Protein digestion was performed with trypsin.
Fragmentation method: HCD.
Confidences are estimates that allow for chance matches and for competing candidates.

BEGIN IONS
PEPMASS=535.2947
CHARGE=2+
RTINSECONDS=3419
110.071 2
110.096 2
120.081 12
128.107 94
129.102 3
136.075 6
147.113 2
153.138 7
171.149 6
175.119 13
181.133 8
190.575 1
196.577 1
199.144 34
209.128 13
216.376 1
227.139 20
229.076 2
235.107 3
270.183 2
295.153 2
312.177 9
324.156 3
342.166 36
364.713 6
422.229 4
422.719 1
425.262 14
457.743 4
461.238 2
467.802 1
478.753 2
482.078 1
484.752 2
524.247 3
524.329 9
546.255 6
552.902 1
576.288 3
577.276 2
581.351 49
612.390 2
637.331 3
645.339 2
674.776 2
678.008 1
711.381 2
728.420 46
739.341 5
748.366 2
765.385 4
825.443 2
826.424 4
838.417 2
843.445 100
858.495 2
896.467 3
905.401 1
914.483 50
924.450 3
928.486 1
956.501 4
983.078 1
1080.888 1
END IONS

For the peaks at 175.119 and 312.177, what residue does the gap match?
The residue matching the gap of 137.058 is histidine (H), residue mass 137.059.

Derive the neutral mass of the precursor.
1068.575 Da, where the mass equals 2 times (m/z − 1.00728).

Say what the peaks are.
{"y1": 175.119, "y2": 312.177, "y3": 425.262, "y4": 524.329, "y5": 581.351, "y6": 728.420, "y6^2": 364.713, "y7": 843.445, "y7^2": 422.229, "y8": 914.483, "y8^2": 457.743, "b2": 227.139, "b3": 342.166, "b5": 546.255, "y2-NH3": 295.153, "y7-H2O": 825.443, "y7-NH3": 826.424, "y8-H2O": 896.467, "b2-H2O": 209.128, "b3-H2O": 324.156, "a1": 128.107, "a2": 199.144, "GVL internal": 270.183, "immonium H": 110.071, "immonium F": 120.081}

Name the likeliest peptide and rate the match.
#1 [Acetyl]-LADFGVLHR	99%

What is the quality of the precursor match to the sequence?
The error is +3.0 ppm relative to the theoretical m/z of 535.2931.

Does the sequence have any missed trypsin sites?
Count: 0.

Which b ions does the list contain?
b2, b3 and b5.

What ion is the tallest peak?
m/z 843.445 = y7; the last 7 residues (DFGVLHR), charge 1+.